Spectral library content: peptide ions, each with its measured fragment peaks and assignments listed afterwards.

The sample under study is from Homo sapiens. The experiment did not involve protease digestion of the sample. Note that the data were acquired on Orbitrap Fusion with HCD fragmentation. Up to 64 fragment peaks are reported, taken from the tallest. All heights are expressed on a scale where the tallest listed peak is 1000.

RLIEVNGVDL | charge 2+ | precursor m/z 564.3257
1. 84.0442 65 "immonium E-H2O"
2. 84.0806 95
3. 86.0962 567 "immonium L/I"
4. 87.0551 50 "immonium N"
5. 88.0392 36 "immonium D"
6. 97.9459 29
7. 101.0708 42
8. 129.1021 140
9. 132.1018 319 "y1+"
10. 136.0755 48
11. 166.0862 35
12. 172.0717 27 "int NG"
13. 173.1283 27
14. 183.1127 53
15. 187.1077 61 "int VD-CO"
16. 201.1234 183
17. 212.0918 63
18. 215.1025 40 "int VD"
19. 225.1711 65
20. 226.1187 52
21. 229.1183 98 "y2-H2O+"
22. 242.1501 119
23. 243.1339 97 "int IE"
24. 247.1289 741 "y2+"
25. 253.1659 37 "b2-NH3+"
26. 260.1606 84
27. 270.1926 33 "b2+"
28. 271.1402 41 "int VNG"
29. 272.1243 45 "int GVD"
30. 355.2809 34 "a3+"
31. 383.2766 106 "b3+"
32. 386.1674 41 "int NGVD"
33. 391.7299 82 "b7++"
34. 418.7549 44
35. 441.2642 118 "b8++"
36. 484.3239 60 "a4+"
37. 489.7730 47 "b9-H2O++"
38. 495.2933 68 "b4-NH3+"
39. 498.2984 61
40. 498.7782 176 "b9++"
41. 512.3193 305 "b4+"
42. 517.2620 47 "y5+"
43. 555.3207 151 "precursor-H2O++"
44. 583.3926 56 "a5+"
45. 593.3785 29 "b5-H2O+"
46. 611.3879 261 "b5+"
47. 628.4153 32
48. 655.3771 55
49. 708.4047 39 "b6-NH3+"
50. 725.4302 207 "b6+"
51. 737.4280 34
52. 754.4522 298 "a7+"
53. 764.4390 45 "b7-H2O+"
54. 765.4277 45 "b7-NH3+"
55. 782.4514 605 "b7+"
56. 836.4974 62
57. 853.5251 336 "a8+"
58. 864.4948 52 "b8-NH3+"
59. 865.4837 45
60. 867.5294 138
61. 881.5197 1000 "b8+"
62. 979.5209 46 "b9-NH3+"
63. 995.5892 28
64. 996.5471 418 "b9+"
Estimated probability: 99%

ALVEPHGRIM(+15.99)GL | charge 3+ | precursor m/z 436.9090
1. 102.0548 16 "immonium E"
2. 110.0712 79 "immonium H"
3. 120.0807 24
4. 126.0549 15
5. 132.1018 18 "y1+"
6. 157.1336 487 "a2+"
7. 166.0613 25
8. 173.1284 175
9. 173.4824 51
10. 181.1151 20
11. 185.1286 218 "b2+"
12. 185.1650 45 "int LV-CO"
13. 187.1078 118
14. 191.1178 14
15. 195.0877 15 "int HG"
16. 195.1129 40
17. 197.1037 20
18. 201.1235 127 "int VE-CO"
19. 207.1240 22 "int PH-CO"
20. 213.1600 20 "int LV"
21. 229.1185 47 "int VE"
22. 235.1191 74 "int PH"
23. 243.6395 53
24. 284.1607 60
25. 292.1659 60
26. 311.6746 21
27. 322.6856 15
28. 336.6896 128
29. 354.6839 13
30. 361.2234 16
31. 368.2171 103 "y7-CH4SO++"
32. 373.2093 31
33. 381.2140 31
34. 389.2187 97
35. 395.2301 13 "b4-H2O+"
36. 400.2162 150 "y7++"
37. 405.2080 48
38. 407.7379 22
39. 413.2300 39 "y11+++"
40. 416.7434 65 "y8-CH4SO++"
41. 439.7374 53
42. 448.7422 367 "y8++"
43. 458.2759 30
44. 472.2592 40
45. 478.2656 54
46. 485.2832 22
47. 486.2715 63
48. 504.2585 82 "y9-H2O++"
49. 513.2637 48 "y9++"
50. 530.7987 35 "y10-CH4SO++"
51. 533.3315 21
52. 562.7981 1000 "y10++"
53. 575.3190 19
54. 598.3672 152 "y6-CH4SO+"
55. 619.3398 115 "y11++"
56. 622.3420 14
57. 662.3655 135 "y6+"
58. 672.3706 86
59. 719.3947 21
60. 735.4260 73 "y7-CH4SO+"
61. 799.4236 57 "y7+"
62. 832.4778 130 "y8-CH4SO+"
63. 896.4758 137 "y8+"
64. 961.5211 15 "y9-CH4SO+"
Estimated probability: 99%

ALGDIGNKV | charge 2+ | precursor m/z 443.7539
1. 78.0415 27
2. 84.0443 81
3. 84.0807 124 "immonium K-NH3"
4. 86.0964 1000 "immonium L/I"
5. 90.0549 40
6. 101.0709 55
7. 118.0863 62 "y1+"
8. 127.0502 22
9. 129.1023 291
10. 143.1180 96 "int LG-CO"
11. 155.0816 28
12. 157.1337 904 "a2+"
13. 171.1130 68 "int LG"
14. 173.1286 22
15. 173.4826 21
16. 175.0867 73
17. 185.1287 385 "b2+"
18. 200.1032 34
19. 201.0872 51
20. 201.1236 35
21. 208.1083 22
22. 209.0924 48
23. 225.0508 19
24. 226.1189 144
25. 229.1548 23 "y2-NH3+"
26. 240.1348 19
27. 242.1503 38 "b3+"
28. 243.1455 48 "int NK"
29. 246.1815 100 "y2+"
30. 265.1299 28
31. 274.1188 21
32. 282.1564 26
33. 283.1404 99
34. 285.1565 22 "int IGN"
35. 286.1401 65 "int LGD"
36. 297.1563 25
37. 300.1671 28 "int GNK"
38. 357.1771 76 "b4+"
39. 360.2246 33 "y3+"
40. 373.1875 32
41. 382.2088 27
42. 396.2247 30
43. 399.2014 19
44. 400.2195 52 "y4-NH3+"
45. 408.2356 55 "y8++"
46. 412.1838 23
47. 417.2461 179 "y4+"
48. 420.7508 20
49. 434.7500 41 "precursor-H2O++"
50. 435.2433 36 "precursor-NH3++"
51. 457.2047 28
52. 470.2614 45 "b5+"
53. 501.2461 34
54. 513.3036 25 "y5-NH3+"
55. 530.3304 175 "y5+"
56. 568.2740 23
57. 585.2996 20
58. 645.3566 62 "y6+"
59. 669.3354 32
60. 684.3671 30 "y7-H2O+"
61. 685.3533 72 "y7-NH3+"
62. 702.3782 937 "y7+"
63. 769.4210 51 "b8+"
64. 815.4623 37 "y8+"
Estimated probability: 99%

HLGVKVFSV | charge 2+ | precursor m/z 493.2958
1. 84.0442 37
2. 84.0806 298 "immonium K-NH3"
3. 86.0963 346 "immonium L/I"
4. 102.0549 27
5. 110.0712 1000 "immonium H"
6. 118.0862 81 "y1+"
7. 120.0807 385 "immonium F"
8. 129.1022 577
9. 132.1017 50
10. 136.0756 48
11. 138.0661 75
12. 153.1021 26
13. 157.1336 70
14. 159.1128 78
15. 171.1127 41 "int LG"
16. 173.1283 59
17. 173.4829 65
18. 178.1339 117
19. 183.1494 38
20. 185.1283 38
21. 187.1076 49 "y2-H2O+"
22. 201.1235 33
23. 205.1183 169 "y2+"
24. 206.1289 44
25. 207.1129 52 "int FS-CO"
26. 210.1607 26
27. 219.1491 27
28. 223.1554 434 "a2+"
29. 231.1493 25
30. 235.1077 80 "int FS"
31. 251.1503 544 "b2+"
32. 256.1662 30
33. 285.1918 31 "int GVK"
34. 290.1616 73 "b3-H2O+"
35. 303.7076 28
36. 308.1718 75 "b3+"
37. 308.7000 67 "b6-H2O++"
38. 341.7054 32
39. 366.2500 58
40. 377.2423 83
41. 379.2453 77 "a4+"
42. 384.2607 137 "int GVKV"
43. 391.2403 51 "b7++"
44. 407.2401 128 "b4+"
45. 420.7590 26
46. 424.2671 45
47. 425.7501 33 "b8-H2O++"
48. 434.7565 31 "b8++"
49. 443.7614 61
50. 469.3491 29
51. 479.3340 85
52. 484.2902 37 "precursor-H2O++"
53. 497.3443 52
54. 531.3286 58
55. 535.3357 83 "b5+"
56. 540.3333 32
57. 579.3491 37 "y5+"
58. 616.3928 92 "b6-H2O+"
59. 634.4032 49 "b6+"
60. 644.4113 46
61. 721.4348 27
62. 735.4389 234 "y7+"
63. 781.4709 57 "b7+"
64. 848.5209 74 "y8+"
Estimated probability: 99%